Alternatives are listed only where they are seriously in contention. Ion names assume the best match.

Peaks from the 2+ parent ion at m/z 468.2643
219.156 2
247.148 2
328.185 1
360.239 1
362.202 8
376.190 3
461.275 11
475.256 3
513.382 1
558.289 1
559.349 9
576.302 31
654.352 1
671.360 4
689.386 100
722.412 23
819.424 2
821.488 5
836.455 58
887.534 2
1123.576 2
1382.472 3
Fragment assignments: 247.148: b2, 362.202: y3, 376.190: int FLD, 461.275: y4, 475.256: b4, 558.289: y5-H2O, 576.302: y5, 689.386: y6, 819.424: y7-NH3, 836.455: y7
Ranked matches:
* VFLDVSQK (confidence 0.99)
Theoretical neutral mass: 934.5124 Da | Mass error: +1.8 ppm | Cleavages seen: 5 of 7 | Neutral mass: 934.514 Da | Residues whose order the peaks leave open: S6-K8

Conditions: Origin (species): Phytophthora nicotianae. Sample details: material: zoospore flagella membrane fraction; time: zoospore stage; medium: V8 liquid medium, then 2% water agar for 7 days, zoospores released in water; extract: membrane-enriched (Mem-PER), SDS-PAGE gel band in-gel tryptic digest. Digest: trypsin. Analysis was carried out on timsTOF Pro.